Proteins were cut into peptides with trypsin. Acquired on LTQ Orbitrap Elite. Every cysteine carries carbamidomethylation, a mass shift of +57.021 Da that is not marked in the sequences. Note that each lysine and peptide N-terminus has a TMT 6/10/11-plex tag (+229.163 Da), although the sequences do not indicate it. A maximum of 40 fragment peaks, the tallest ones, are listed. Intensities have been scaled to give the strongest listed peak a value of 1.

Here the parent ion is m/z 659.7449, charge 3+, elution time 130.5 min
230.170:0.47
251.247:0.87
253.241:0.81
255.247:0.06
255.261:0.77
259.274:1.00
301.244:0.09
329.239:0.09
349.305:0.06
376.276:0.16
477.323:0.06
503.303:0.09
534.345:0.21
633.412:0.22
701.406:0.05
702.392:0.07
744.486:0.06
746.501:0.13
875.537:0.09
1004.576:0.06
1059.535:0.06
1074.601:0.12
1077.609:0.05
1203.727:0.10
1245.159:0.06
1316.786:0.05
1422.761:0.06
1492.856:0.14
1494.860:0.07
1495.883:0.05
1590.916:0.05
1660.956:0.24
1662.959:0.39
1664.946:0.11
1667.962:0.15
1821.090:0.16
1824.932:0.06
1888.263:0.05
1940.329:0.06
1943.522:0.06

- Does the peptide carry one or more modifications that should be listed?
  No modifications to list.

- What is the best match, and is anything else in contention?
  1. VSSIKEELVGTK: secure

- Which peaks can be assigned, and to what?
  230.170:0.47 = cleaved tag
251.247:0.87 = ?
253.241:0.81 = ?
255.247:0.06 = ?
255.261:0.77 = ?
259.274:1.00 = ?
301.244:0.09 = a1
329.239:0.09 = b1
349.305:0.06 = ?
376.276:0.16 = y1
477.323:0.06 = y2
503.303:0.09 = b3
534.345:0.21 = y3
633.412:0.22 = y4
701.406:0.05 = ?
702.392:0.07 = ?
744.486:0.06 = ?
746.501:0.13 = y5
875.537:0.09 = y6
1004.576:0.06 = y7
1059.535:0.06 = ?
1074.601:0.12 = ?
1077.609:0.05 = ?
1203.727:0.10 = ?
1245.159:0.06 = ?
1316.786:0.05 = ?
1422.761:0.06 = ?
1492.856:0.14 = ?
1494.860:0.07 = ?
1495.883:0.05 = ?
1590.916:0.05 = ?
1660.956:0.24 = ?
1662.959:0.39 = ?
1664.946:0.11 = ?
1667.962:0.15 = ?
1821.090:0.16 = ?
1824.932:0.06 = ?
1888.263:0.05 = ?
1940.329:0.06 = ?
1943.522:0.06 = ?

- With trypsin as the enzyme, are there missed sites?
  1, located after K5.

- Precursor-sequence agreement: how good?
  The theoretical m/z is 659.7448, which gives an error of +0.1 ppm.